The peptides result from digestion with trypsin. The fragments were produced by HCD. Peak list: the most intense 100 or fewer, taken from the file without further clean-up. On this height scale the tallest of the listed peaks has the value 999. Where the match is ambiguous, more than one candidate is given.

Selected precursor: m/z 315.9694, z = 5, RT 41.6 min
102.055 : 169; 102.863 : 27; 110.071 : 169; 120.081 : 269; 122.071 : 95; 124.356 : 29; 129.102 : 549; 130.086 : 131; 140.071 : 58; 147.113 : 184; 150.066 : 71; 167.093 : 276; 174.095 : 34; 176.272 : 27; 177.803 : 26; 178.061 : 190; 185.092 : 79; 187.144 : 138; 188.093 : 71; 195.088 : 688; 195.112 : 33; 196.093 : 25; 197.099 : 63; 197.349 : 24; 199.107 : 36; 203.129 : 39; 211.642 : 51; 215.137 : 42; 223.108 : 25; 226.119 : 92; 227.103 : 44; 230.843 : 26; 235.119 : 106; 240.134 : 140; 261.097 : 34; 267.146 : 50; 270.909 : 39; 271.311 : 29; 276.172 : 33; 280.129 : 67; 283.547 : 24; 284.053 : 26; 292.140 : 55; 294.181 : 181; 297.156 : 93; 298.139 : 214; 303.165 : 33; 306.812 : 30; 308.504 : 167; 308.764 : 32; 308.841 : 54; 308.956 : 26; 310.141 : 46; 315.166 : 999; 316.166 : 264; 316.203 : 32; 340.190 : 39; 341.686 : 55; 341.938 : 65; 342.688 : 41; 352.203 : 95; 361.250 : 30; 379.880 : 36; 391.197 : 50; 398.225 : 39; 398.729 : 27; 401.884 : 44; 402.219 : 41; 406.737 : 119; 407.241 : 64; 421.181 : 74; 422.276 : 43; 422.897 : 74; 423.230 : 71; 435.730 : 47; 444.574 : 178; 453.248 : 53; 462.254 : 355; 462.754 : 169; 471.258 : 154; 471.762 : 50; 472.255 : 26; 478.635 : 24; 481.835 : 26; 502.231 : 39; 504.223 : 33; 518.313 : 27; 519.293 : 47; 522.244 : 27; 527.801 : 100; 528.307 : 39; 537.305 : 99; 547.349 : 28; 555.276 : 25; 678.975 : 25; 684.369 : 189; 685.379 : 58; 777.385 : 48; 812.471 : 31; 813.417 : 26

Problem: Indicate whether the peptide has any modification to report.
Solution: No, none.

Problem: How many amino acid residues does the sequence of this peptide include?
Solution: Length: 13 residues.

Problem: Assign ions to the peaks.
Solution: 102.055 -> immonium E | 110.071 -> immonium H | 120.081 -> immonium F | 129.102 -> y1-18 | 130.086 -> y1-17 | 147.113 -> y1 | 167.093 -> a2 | 187.144 -> internal-TL-28 | 195.088 -> b2 | 196.093 -> b2 iso1 | 199.107 -> internal-PE-28 | 203.129 -> y3-17(2+) | 211.642 -> y3(2+) | 215.137 -> internal-TL | 227.103 -> internal-PE | 235.119 -> internal-HP | 276.172 -> y2-18 | 292.140 -> b3 | 294.181 -> y2 | 352.203 -> y8(3+) | 391.197 -> internal-KFD | 398.225 -> y6-17(2+) | 398.729 -> y6-17(2+) iso1 | 406.737 -> y6(2+) | 407.241 -> y6(2+) iso1 | 421.181 -> b4 | 422.276 -> y3 | 462.254 -> y7-18(2+) | 462.754 -> y7-18(2+) iso1 | 471.258 -> y7(2+) | 471.762 -> y7(2+) iso1 | 504.223 -> b5-18 | 519.293 -> y4-18 | 527.801 -> y8(2+) | 528.307 -> y8(2+) iso1 | 537.305 -> y4 | 684.369 -> y5 | 685.379 -> y5 iso1 | 812.471 -> y6

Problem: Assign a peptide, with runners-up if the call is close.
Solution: GHPETLEKFDKFK 99%

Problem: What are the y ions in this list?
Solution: y1, y2, y3, y4, y5, y6, y7 and y8.

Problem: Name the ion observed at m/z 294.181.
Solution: The peak at m/z 294.181 is the ion y2, which here means the last 2 residues (FK), charge 1+.

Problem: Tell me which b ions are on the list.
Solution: b2, b3 and b4.

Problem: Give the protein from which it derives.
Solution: Myoglobin (MB, P02144), residues 36 to 48.